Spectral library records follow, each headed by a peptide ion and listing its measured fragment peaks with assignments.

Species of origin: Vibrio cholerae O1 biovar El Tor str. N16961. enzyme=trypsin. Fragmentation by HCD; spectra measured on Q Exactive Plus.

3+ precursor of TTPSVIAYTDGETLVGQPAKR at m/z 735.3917
pic 656.380 intensité 100 <y6>
pic 284.160 intensité 62 <internal PSV>
pic 266.149 intensité 59 <internal PSV-H2O>
pic 471.301 intensité 57 <y4>
pic 803.419 intensité 56 <y15 2+>
pic 755.450 intensité 55 <y7>
pic 130.086 intensité 51
pic 175.106 intensité 45 <a2>
pic 185.091 intensité 44 <b2-H2O>
pic 157.097 intensité 38 <internal VG>
pic 136.075 intensité 33 <immonium Y>
pic 167.081 intensité 32
pic 203.102 intensité 29 <b2>
pic 969.574 intensité 28 <y9>
pic 1270.662 intensité 26 <y12>
pic 859.953 intensité 26 <y16 2+>
pic 868.539 intensité 26 <y8>
pic 397.243 intensité 23 <internal PSVI>
pic 1155.629 intensité 22 <y11>
pic 768.390 intensité 22 <y14 2+ M+1>
pic 767.894 intensité 18 <y14 2+>
pic 129.102 intensité 18 <internal VG-CO>
pic 1372.699 intensité 17
pic 369.248 intensité 17
pic 110.071 intensité 17
pic 175.119 intensité 17 <y1>
pic 1001.526 intensité 16 <y19 2+>
pic 916.503 intensité 16
pic 468.278 intensité 15 <internal PSVIA>
pic 1116.513 intensité 15
pic 578.325 intensité 15 <y11 2+>
pic 1045.536 intensité 14
pic 686.363 intensité 14 <y13 2+>
pic 952.999 intensité 13 <y18 2+>
pic 631.342 intensité 13 <internal PSVIAY>
pic 1535.760 intensité 8
pic 599.364 intensité 8 <y5>
pic 1371.707 intensité 8 <y13>
pic 120.080 intensité 8
pic 112.075 intensité 8
Confidence: near certain

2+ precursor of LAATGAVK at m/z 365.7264
pic 546.322 intensité 100 <y6>
pic 617.361 intensité 87 <y7>
pic 157.133 intensité 66 <a2>
pic 489.276 intensité 56
pic 570.332 intensité 37
pic 129.102 intensité 33 <y1-H2O>
pic 185.128 intensité 31 <b2>
pic 133.060 intensité 28
pic 175.118 intensité 28
pic 519.248 intensité 27
pic 196.143 intensité 23
pic 475.287 intensité 22 <y5>
pic 301.149 intensité 22 <internal AATG>
pic 147.112 intensité 22 <y1>
pic 448.213 intensité 21
pic 485.242 intensité 20
pic 246.180 intensité 19 <y2>
pic 197.128 intensité 19
pic 598.326 intensité 19
pic 356.707 intensité 18
pic 618.308 intensité 18
pic 232.140 intensité 16
pic 308.655 intensité 16
pic 388.228 intensité 13
pic 136.075 intensité 13
pic 374.236 intensité 13 <y4>
pic 616.300 intensité 12
pic 130.086 intensité 12 <y1-NH3>
pic 141.102 intensité 11
pic 274.186 intensité 11
pic 230.113 intensité 10 <internal ATG>
pic 602.357 intensité 10
pic 216.097 intensité 9
pic 400.218 intensité 9
pic 528.312 intensité 9 <y6-H2O>
pic 471.260 intensité 9
pic 372.186 intensité 8
pic 112.087 intensité 8
pic 329.179 intensité 7 <internal TGAV>
pic 599.339 intensité 7
Confidence: near certain